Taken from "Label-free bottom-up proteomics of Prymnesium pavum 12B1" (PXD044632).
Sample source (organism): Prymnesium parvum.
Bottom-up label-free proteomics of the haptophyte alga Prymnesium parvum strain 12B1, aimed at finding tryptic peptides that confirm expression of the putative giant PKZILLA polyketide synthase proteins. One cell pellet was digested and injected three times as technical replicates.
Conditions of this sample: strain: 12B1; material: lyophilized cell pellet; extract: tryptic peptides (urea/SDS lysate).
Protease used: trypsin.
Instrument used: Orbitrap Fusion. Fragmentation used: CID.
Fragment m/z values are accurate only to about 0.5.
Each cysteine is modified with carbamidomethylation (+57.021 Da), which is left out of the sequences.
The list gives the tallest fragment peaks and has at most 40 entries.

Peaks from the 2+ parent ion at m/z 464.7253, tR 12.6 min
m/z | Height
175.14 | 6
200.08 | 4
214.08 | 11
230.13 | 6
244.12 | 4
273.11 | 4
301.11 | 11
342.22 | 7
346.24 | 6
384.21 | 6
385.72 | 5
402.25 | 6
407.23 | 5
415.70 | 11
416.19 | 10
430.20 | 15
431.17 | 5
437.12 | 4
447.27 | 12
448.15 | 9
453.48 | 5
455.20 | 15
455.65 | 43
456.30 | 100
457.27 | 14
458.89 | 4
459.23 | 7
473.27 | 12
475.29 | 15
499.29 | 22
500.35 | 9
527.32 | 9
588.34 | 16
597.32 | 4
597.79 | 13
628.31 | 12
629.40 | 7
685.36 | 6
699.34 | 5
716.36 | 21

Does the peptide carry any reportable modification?
No modification to report.

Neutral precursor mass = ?
Subtract 1.00728 from the m/z and multiply the result by 2: 927.436 Da.

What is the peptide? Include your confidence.
DGAGEPVQR
Probability correct: 0.99

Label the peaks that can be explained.
parent-H2O++ at 455.65, y4 at 499.29, b5 at 430.20, y5 at 628.31, b4 at 301.11, b6 at 527.32, y4 isotope at 500.35, y5 isotope at 629.40, y3 at 402.25, y6 at 685.36, y1 at 175.14, y3-H2O at 384.21, y8++ at 407.23, b5 isotope at 431.17, b3 at 244.12, a4 at 273.11

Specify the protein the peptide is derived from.
CCHC-type domain-containing protein (AB1Y20_022368, A0AB34JG45), residues 339 to 347.

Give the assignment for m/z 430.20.
At m/z 430.20 the ion is b5, which denotes the first 5 residues (DGAGE), charge 1+.